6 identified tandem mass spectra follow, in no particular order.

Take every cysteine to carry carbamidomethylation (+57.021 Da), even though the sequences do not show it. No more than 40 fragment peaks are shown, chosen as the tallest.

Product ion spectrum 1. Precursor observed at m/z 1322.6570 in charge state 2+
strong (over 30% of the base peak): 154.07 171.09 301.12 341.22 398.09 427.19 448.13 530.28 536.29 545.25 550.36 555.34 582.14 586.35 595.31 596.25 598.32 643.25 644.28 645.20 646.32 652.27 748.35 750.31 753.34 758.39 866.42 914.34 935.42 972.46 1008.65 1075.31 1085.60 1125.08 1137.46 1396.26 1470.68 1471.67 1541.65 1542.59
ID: ADNFTQALEIANGTNFALTGGLYSR (90%)
Molecular formula: C116H178N32O39; Protein's organism: Trichodesmium erythraeum; Stretches of unproven order: A1-N3, T5-A7, L8-I10, N12-A17, G21-R25
Matched peaks: 301.12 b3, 448.13 b4, 595.31 y5, 652.27 y6, 748.35 b7, 753.34 y7, 866.42 y8, 972.46 b9-H2O, 1470.68 y14, 1541.65 y15

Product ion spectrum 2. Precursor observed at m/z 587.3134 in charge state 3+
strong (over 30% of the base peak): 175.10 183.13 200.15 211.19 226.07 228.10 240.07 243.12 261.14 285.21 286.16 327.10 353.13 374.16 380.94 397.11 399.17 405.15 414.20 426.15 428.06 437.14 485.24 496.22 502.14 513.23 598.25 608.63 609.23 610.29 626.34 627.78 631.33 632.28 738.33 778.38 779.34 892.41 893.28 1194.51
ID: NLGEVLELNFEQLNK (99%)
Molecular formula: C78H126N20O26; Protein's organism: Trichodesmium erythraeum; Stretches of unproven order: N1-L2, E7-L8, N14-K15
Matched peaks: 200.15 a2, 228.10 b2, 243.12 y2-H2O, 261.14 y2, 285.21 b3, 374.16 y3, 414.20 b4, 502.14 y4, 513.23 b5, 626.34 b6, 631.33 y5, 738.33 y12++, 778.38 y6, 779.34 y6 iso1, 892.41 y7, 893.28 y7 iso1

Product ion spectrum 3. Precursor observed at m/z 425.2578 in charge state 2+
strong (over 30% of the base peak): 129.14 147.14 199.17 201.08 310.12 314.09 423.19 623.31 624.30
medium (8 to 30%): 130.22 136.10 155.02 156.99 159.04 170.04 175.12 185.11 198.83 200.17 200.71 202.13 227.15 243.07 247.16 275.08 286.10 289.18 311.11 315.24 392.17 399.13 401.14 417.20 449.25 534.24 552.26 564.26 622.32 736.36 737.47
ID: LIAEIYK (99%)
Molecular formula: C41H68N8O11; Protein's organism: Trichodesmium erythraeum; Stretches of unproven order: none
Matched peaks: 129.14 y1-H2O, 136.10 Y immonium, 147.14 y1, 199.17 a2, 227.15 b2, 310.12 y2, 423.19 y3, 534.24 y4-H2O, 552.26 y4, 623.31 y5, 624.30 y5 iso1, 736.36 y6, 737.47 y6 iso1

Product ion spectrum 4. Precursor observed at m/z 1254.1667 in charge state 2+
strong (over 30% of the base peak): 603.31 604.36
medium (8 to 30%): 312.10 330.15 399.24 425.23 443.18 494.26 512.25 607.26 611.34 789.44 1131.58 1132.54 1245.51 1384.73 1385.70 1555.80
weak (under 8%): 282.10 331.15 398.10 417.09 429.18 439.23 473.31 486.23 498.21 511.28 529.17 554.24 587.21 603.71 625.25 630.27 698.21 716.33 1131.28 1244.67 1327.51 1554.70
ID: LDTLVSIFGLGM[+15.9949]LPTGSADPFALR (90%)
Molecular formula: C114H183N27O34S; Protein's organism: Trichodesmium erythraeum; Stretches of unproven order: L1-T3, V5-M12, P14-S17, A18-D19, P20-R24
Matched peaks: 312.10 b3-H2O, 330.15 b3, 425.23 b4-H2O, 443.18 b4, 603.31 y5, 611.34 b6-H2O, 789.44 y7, 1131.28 y22-H2O++, 1131.58 y11, 1244.67 y12

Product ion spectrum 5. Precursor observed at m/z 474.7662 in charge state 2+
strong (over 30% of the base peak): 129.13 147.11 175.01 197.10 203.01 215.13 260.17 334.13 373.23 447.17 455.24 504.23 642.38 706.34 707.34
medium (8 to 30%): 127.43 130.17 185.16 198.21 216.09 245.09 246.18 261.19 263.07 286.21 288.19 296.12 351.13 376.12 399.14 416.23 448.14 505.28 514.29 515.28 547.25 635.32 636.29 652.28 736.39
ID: EIAMMLLK (99%)
Molecular formula: C42H77N9O11S2; Protein's organism: Trichodesmium erythraeum; Stretches of unproven order: E1-I2
Matched peaks: 129.13 y1-H2O, 147.11 y1, 215.13 a2, 260.17 y2, 286.21 a3, 296.12 b3-H2O, 373.23 y3, 504.23 y4, 505.28 y4 iso1, 635.32 y5, 706.34 y6, 707.34 y6 iso1

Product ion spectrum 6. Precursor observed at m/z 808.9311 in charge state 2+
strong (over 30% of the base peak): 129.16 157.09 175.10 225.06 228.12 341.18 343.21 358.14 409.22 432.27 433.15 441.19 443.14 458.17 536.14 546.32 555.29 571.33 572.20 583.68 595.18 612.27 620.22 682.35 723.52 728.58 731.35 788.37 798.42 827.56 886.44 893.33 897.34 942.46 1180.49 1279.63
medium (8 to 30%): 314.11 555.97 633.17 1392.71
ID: NDQLLTITYPDPVK (90%)
Molecular formula: C73H117N17O24; Protein's organism: Trichodesmium erythraeum; Stretches of unproven order: N1-Q3, L4-I7, T8-Y9, P12-K14
Matched peaks: 129.16 y1-H2O, 228.12 y2-H2O, 341.18 b3-NH3, 343.21 y3, 358.14 b3, 458.17 y4, 555.29 y5, 798.42 b7

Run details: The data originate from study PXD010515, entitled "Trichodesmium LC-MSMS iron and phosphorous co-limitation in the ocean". In terms of species, the sample is from Trichodesmium erythraeum IMS101. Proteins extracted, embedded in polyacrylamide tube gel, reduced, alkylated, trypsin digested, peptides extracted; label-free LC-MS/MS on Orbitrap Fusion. Experimental condition: strain: IMS101. Enzyme used for proteolysis: trypsin. Note that the instrument was Orbitrap Fusion. Low-resolution MS/MS; allow 0.5 m/z on fragment masses.